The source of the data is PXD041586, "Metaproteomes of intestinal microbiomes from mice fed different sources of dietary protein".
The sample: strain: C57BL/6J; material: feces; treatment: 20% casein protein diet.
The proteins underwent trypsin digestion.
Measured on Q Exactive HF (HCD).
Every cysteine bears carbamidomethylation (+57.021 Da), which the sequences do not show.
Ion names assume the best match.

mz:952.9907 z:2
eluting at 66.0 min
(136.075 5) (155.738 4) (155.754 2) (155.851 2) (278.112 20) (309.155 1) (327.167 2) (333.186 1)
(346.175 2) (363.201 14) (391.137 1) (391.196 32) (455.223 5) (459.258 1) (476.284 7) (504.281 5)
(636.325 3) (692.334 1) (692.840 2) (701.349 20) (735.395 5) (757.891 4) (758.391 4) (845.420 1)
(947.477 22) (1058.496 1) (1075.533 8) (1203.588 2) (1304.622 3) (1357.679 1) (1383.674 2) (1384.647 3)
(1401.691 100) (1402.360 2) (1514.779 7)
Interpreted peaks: 333.186 [y3 +ASR] | 636.325 [y6 +TTT] | 735.395 [y7 +V] | 947.477 [y9 +PD] | 1075.533 [y10 +Q] | 1203.588 [y11 +Q] | 1401.691 [y13 +PT] | 701.349 [y13++] | 1514.779 [y14 +I] | 757.891 [y14++] | 278.112 [b3 +GGY] | 391.196 [b4 +I] | 504.281 [b5 +I] | 1383.674 [y13-H2O] | 692.840 [y13-NH3++] | 363.201 [a4] | 476.284 [a5] | 309.155 [PTQ-H2O internal] | 327.167 [PTQ internal] | 455.223 [PTQQ internal] | 136.075 [Y immonium] | 758.391 [y14++ iso1]
Best match: GGYIIPTQQPDVTTTASR
Est. probability: 99%
Modified residues: none
Molecular formula: C82H133N23O29
Calculated monoisotopic mass: 1903.9640 Da
Source protein: Sucrase-isomaltase, intestinal (Sis, F8VQM5)
Observed mass: 1903.967 Da
Residues whose order the peaks leave open: G1-Y3, P6-T7, P10-D11, A16-R18